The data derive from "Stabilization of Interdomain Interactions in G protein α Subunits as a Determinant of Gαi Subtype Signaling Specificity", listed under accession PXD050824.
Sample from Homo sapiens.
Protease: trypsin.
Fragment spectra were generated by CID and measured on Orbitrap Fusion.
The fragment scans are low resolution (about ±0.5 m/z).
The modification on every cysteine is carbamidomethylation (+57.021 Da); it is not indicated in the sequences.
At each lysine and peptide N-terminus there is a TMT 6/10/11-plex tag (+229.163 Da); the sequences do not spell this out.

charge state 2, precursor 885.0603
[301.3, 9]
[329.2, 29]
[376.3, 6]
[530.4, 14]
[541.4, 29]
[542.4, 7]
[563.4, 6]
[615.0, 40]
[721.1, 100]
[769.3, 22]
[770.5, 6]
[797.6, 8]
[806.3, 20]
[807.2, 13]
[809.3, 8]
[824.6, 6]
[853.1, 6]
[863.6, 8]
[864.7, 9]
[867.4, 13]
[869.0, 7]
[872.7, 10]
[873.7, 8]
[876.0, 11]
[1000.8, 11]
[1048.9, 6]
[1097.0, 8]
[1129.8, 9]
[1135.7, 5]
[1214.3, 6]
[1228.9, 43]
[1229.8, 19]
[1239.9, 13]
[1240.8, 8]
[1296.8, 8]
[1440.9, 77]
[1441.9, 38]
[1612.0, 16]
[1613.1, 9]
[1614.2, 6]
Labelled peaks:
376.3	y1 +K
530.4	y3 +GP
1000.8	y5 +IK
1129.8	y6 +E
1228.9	y7 +V
615.0	y7²⁺
1440.9	y9 +PD
721.1	y9²⁺
329.2	b1 +V
541.4	b3 +PD
769.3	b5 +VE
1239.9	b7 +IK
1296.8	b8 +G
864.7	b6-H2O
301.3	a1
876.0	p-H2O²⁺
542.4	b3+i
770.5	b5+i
1229.8	y7+i
1240.8	b7+i
1441.9	y9+i
Likeliest peptide: VPDVEIKGPK
Match probability: 0.99
Close rivals: none
Modified residues: only the fixed ones
Calculated mass: 1768.1067 Da
Error: -0.4 ppm
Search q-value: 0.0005
Neutral mass: 1768.106 Da
Residues whose order the peaks leave open: P2-D3, I6-K7